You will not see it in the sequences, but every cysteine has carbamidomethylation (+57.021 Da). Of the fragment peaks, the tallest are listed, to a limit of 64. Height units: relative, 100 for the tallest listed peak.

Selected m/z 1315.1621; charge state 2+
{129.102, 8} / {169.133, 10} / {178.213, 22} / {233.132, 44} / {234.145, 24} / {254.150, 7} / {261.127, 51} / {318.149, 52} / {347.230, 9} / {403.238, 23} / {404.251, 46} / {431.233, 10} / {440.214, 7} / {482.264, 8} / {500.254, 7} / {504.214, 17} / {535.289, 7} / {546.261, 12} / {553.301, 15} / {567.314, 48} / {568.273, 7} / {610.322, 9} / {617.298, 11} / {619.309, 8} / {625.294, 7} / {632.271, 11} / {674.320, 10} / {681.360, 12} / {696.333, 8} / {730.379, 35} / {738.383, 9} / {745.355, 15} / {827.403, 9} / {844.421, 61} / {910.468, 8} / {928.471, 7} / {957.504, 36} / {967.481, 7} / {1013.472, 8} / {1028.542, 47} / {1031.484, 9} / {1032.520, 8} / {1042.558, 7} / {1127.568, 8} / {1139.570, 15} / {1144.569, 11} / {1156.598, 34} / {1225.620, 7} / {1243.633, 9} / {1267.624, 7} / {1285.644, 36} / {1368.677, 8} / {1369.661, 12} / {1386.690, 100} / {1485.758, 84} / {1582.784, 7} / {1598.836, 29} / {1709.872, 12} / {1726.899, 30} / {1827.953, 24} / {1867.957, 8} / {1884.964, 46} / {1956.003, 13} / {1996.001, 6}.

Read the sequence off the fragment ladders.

With m/z 1315.1621 and charge 2+, the precursor has a neutral mass of 2628.310 Da.

y ions in order from the C-terminus, measured from water plus a proton (19.018):
y2 234.145: +215.127 = possibly K + S
y3 347.230: +113.085 = L/I
y4 404.251: +57.021 = G
y5 567.314: +163.063 = Y
y6 730.379: +163.065 = Y
y7 844.421: +114.042 = N
y8 957.504: +113.083 = L/I
y9 1028.542: +71.038 = A
y10 1156.598: +128.056 = Q
y11 1285.644: +129.046 = E
y12 1386.690: +101.046 = T
y13 1485.758: +99.068 = V
y14 1598.836: +113.078 = L/I
y15 1726.899: +128.063 = Q
y16 1827.953: +101.054 = T
y17 1884.964: +57.011 = G
y18 1956.003: +71.039 = A
Last y -> MH+ (whole peptide): 673.31 = a gap (residues unknown)

We read the b series from the N-terminus, starting from a proton (1.007):
b2 261.127: +260.120 = possibly L/I + M(+15.99), or P + Y
b3 318.149: +57.022 = G
b4 431.233: +113.084 = L/I
b5 546.261: +115.028 = D
b6 617.298: +71.037 = A
b7 674.320: +57.022 = G
b8 745.355: +71.035 = A
b ion 1031.484: +286.129 = a gap (residues unknown)
b ion 1144.569: +113.085 = L/I
b ion 1243.633: +99.064 = V

That gives <gap 260.120>GLDAGAGTQLVTEQALNYYGL<gap 215.127>; these steps do not settle the rest. Each L may be isoleucine.

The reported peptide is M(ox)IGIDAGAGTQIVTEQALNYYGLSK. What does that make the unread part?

The gap of 260.120 is M(ox)I, calculated 260.119.
The gap of 215.127 is SK, calculated 215.127.
The peptide's calculated mass is 2628.311 Da.

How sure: very high
Explained peaks: y2 234.145, y3 347.230, y4 404.251, y5 567.314, y6 730.379, y7 844.421, y8 957.504, y9 1028.542, y10 1156.598, y11 1285.644, y12 1386.690, y13 1485.758, y14 1598.836, y15 1726.899, y16 1827.953, y17 1884.964, y18 1956.003, b2 261.127, b3 318.149, b4 431.233, b5 546.261, b6 617.298, b7 674.320, b8 745.355, b11 1031.484, b12 1144.569, b13 1243.633, y1-H2O 129.102, y10-NH3 1139.570, y11-H2O 1267.624, y12-H2O 1368.677, y12-NH3 1369.661, y15-NH3 1709.872, y17-NH3 1867.957, y19-NH3 1996.001, b3-CH4SO 254.150, b5-CH4SO 482.264, b6-CH4SO 553.301, b7-CH4SO 610.322, b8-CH4SO 681.360, b9-CH4SO 738.383, b11-CH4SO 967.481, b11-H2O 1013.472, b13-H2O 1225.620, a2 233.132, a4 403.238